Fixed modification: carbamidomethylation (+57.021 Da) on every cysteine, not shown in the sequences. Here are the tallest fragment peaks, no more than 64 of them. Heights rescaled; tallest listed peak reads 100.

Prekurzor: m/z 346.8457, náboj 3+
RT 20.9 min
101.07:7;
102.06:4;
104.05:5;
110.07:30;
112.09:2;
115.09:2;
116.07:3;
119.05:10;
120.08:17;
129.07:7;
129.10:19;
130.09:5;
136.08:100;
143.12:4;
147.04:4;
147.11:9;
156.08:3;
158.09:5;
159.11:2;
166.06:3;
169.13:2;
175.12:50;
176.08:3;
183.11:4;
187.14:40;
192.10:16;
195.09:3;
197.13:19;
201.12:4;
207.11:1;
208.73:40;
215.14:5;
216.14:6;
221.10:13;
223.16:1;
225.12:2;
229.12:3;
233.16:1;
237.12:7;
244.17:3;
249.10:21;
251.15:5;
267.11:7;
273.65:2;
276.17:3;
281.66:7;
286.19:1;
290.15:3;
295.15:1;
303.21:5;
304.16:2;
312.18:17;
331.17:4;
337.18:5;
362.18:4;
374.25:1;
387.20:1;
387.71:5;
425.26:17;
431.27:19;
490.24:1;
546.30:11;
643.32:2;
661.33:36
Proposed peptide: YTLDDGAKR
Confidence: 99%
PTMs: none
Calculated monoisotopic mass: 1037.5142 Da
Precursor mass error: +1.1 ppm
Explained intensity: 40%
Backbone bonds with an ion: 7 of 8
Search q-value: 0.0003
Measured neutral mass: 1037.515 Da
Residues the ladder does not order: Y1-T2
Fragment assignments: 112.09 = immonium R-NH3; 136.08 = immonium Y; 158.09 = y1-NH3; 175.12 = y1; 216.14 = y4²⁺; 237.12 = a2; 273.65 = y5²⁺; 286.19 = y2-NH3; 303.21 = y2; 331.17 = y6²⁺; 374.25 = y3; 387.71 = y7²⁺; 431.27 = y4; 546.30 = y5; 643.32 = y6-H2O; 661.33 = y6

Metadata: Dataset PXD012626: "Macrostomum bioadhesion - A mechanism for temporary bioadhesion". The sample material stems from Macrostomum lignano. Recorded for this sample: strain: DV1; material: tail tissue; extract: deglycosylated. The peptides result from digestion with trypsin. Recorded with HCD fragmentation (instrument: Q Exactive).